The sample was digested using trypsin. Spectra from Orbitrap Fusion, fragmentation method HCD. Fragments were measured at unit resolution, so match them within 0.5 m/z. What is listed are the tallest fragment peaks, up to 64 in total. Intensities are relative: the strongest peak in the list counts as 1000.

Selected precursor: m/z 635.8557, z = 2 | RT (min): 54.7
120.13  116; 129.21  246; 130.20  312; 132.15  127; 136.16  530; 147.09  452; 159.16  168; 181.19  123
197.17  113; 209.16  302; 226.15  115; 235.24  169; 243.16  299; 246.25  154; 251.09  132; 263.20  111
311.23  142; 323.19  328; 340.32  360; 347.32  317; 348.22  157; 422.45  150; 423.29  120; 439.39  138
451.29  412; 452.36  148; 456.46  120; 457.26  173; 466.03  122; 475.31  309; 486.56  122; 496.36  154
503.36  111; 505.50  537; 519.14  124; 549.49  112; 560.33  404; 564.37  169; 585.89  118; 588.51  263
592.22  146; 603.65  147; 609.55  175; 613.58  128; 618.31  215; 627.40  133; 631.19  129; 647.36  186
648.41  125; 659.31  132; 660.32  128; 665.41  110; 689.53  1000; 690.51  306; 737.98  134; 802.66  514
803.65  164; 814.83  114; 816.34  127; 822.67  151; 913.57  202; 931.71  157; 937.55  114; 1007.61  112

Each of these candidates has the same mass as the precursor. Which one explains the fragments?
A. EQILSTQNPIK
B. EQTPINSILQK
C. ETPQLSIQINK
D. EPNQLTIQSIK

D, EPNQLTIQSIK.

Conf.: very strong
Explained peaks: y1-H2O at 129.21, y1 at 147.09, b2-H2O at 209.16, y2-NH3 at 243.16, b3-H2O at 323.19, y3 at 347.32, b4-H2O at 451.29, y8 2+ at 466.03, y4 at 475.31, b5-H2O at 564.37, y5 at 588.51, b6-H2O at 665.41, y6 at 689.53, y6 13C at 690.51, y7 at 802.66, y7 13C at 803.65